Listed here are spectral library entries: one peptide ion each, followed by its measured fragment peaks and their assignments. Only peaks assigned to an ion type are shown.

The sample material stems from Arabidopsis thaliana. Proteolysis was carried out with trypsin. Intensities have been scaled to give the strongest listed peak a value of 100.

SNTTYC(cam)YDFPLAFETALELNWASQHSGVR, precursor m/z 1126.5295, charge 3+
175.1188:38 [y1]  202.0816:63 [b2]  211.1437:43 [int. PL]  282.1812:52 [int. PLA]  285.1196:38 [b3-H2O]
324.1004:33 [int. YC(cam)]  386.1669:66 [b4-H2O]  418.2405:30 [y4]  439.1277:50 [int. C(cam)YD]  549.2296:35 [b5-H2O]
555.2985:51 [y5]  558.2913:35 [int. PLAFE]  770.3886:70 [y7]  841.4255:77 [y8]  1027.5034:58 [y9]
1113.5660:54 [y20++]  1114.0681:100 [y20++ isotope]  1141.5476:81 [y10]  1254.6282:81 [y11]  1383.6749:68 [y12]
1496.7604:50 [y13]  1567.7877:32 [y14]  1668.8380:37 [y15]
Probability: 90%

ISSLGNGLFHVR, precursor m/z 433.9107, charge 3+
172.0714:6 [int. GN]  173.1282:83 [a2]  175.0710:10 [int. SS]  175.1186:27 [y1]  183.1125:8 [b2-H2O]
201.1231:31 [b2]  229.0930:6 [int. GNG]  270.1447:18 [b3-H2O]  274.1873:19 [y2]  364.7140:7 [y6++]
411.2462:35 [y3]  421.7354:8 [y7++]  441.7343:12 [y8-NH3++]  450.2463:23 [y8++]  498.2771:8 [y9-NH3++]
506.7881:16 [y9++]  541.2910:7 [y4-NH3]  550.3035:10 [y10++]  558.3145:67 [y4]  572.3083:16 [b6]
585.3089:9 [y11-NH3++]  593.8207:14 [y11++]  671.3984:16 [y5]  728.4202:46 [y6]  842.4621:27 [y7]
882.4584:23 [y8-NH3]  899.4837:100 [y8]  1012.5627:10 [y9]
Probability: 99%